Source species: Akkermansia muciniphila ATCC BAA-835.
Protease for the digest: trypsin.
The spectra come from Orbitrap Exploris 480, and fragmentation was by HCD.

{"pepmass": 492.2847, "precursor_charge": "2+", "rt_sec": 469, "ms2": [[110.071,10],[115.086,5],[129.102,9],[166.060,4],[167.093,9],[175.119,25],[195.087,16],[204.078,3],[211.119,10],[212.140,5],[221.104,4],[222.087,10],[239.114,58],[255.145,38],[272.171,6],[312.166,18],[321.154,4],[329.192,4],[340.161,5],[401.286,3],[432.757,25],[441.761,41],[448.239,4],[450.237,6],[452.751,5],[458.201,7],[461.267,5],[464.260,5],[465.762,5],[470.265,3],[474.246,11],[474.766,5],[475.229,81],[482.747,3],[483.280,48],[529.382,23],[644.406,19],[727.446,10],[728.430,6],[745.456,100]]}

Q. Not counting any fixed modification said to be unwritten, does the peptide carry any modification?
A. No, there is none to report.

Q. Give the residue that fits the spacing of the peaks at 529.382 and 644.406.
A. The match is aspartate (D): gap 115.024, residue mass 115.027.

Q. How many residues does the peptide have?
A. Residues: 8.

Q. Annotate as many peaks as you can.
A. 175.119 -> y1 +R, 401.286 -> y3 +IL, 529.382 -> y4 +K, 644.406 -> y5 +D, 745.456 -> y6 +T, 441.761 -> y7^2+ +H, 239.114 -> b2 +TH, 340.161 -> b3 +T, 727.446 -> y6-H2O, 728.430 -> y6-NH3, 432.757 -> y7-H2O^2+, 221.104 -> b2-H2O, 211.119 -> a2, 312.166 -> a3, 483.280 -> prec-H2O^2+, 110.071 -> imm H

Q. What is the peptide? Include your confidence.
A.
#1 THTDKILR	0.99

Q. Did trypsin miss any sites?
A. n = 1; after K5.

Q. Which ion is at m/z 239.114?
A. m/z: 239.114 | Ion: b2 | Description: the first 2 residues (TH), charge 1+

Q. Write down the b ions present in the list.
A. b2 and b3.

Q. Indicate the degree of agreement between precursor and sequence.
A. The m/z should be 492.2853 in theory, so the error is -1.1 ppm.